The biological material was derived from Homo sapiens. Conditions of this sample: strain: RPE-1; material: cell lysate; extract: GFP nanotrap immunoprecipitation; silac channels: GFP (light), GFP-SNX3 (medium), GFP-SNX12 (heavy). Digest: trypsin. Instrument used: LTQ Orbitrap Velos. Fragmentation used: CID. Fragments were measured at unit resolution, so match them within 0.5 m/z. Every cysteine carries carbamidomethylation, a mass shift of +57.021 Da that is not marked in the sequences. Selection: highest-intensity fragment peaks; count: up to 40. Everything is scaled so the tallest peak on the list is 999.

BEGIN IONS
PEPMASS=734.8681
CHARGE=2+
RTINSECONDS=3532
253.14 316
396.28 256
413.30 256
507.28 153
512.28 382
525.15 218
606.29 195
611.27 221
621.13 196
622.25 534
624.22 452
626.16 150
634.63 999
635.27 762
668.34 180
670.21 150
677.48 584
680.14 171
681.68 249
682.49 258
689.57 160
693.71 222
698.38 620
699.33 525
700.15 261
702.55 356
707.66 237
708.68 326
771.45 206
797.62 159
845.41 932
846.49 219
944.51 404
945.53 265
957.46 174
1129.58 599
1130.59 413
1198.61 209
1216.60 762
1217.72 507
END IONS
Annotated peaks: 253.14 -> b2; 396.28 -> y4-17; 413.30 -> y4; 507.28 -> b5-18; 512.28 -> y5; 525.15 -> b5; 606.29 -> b6-18; 611.27 -> y6; 624.22 -> b6; 668.34 -> y13-18(2+); 677.48 -> y13(2+); 698.38 -> y7; 771.45 -> b7; 845.41 -> y8; 846.49 -> y8 iso1; 944.51 -> y9; 945.53 -> y9 iso1; 957.46 -> b9; 1129.58 -> y11; 1130.59 -> y11 iso1; 1198.61 -> y12-18; 1216.60 -> y12; 1217.72 -> y12 iso1
Proposed peptide: DHSGQVFSVVSNGK[Label:13C(6)15N(2)]
Confidence: 99%
Mods: a heavy SILAC label on K14
Calculated mass: 1467.7198 Da
Mass error: +1.3 ppm
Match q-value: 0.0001
Source protein: Thrombospondin-1 (THBS1, P07996)
Position in protein: 111-124
Protein's organism: Homo sapiens